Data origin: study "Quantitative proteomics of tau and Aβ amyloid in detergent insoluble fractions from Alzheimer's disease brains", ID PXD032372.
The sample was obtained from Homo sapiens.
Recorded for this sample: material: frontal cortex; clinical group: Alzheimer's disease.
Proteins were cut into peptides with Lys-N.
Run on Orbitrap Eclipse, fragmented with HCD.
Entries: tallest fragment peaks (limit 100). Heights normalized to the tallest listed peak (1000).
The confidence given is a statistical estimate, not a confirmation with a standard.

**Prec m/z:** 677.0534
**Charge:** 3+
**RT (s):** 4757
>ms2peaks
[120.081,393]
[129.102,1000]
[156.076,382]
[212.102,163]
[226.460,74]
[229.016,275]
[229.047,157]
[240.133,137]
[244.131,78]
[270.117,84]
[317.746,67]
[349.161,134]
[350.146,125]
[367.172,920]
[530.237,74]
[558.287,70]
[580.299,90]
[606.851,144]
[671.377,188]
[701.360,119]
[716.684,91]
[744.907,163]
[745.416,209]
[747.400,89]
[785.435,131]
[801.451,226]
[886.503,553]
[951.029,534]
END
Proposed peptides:
1) KEGLLFEGRITPELLTRG (0.90)
Calculated monoisotopic mass: 2028.1368 Da; Mass error: +0.8 ppm; Intensity explained: 35%; Source protein: Hexokinase-1 (HK1, P19367); Residues: 315-332; Residues whose order the peaks leave open: E2-L4, F6-E7, G8-I10, T11-P12, E13-G18
Fragment annotation: 120.081 = Imm-F; 240.133 = b2-H2O; 606.851 = y11(2+); 671.377 = b12(2+); 744.907 = y13(2+); 801.451 = y14(2+); 886.503 = y8; 951.029 = y17(2+)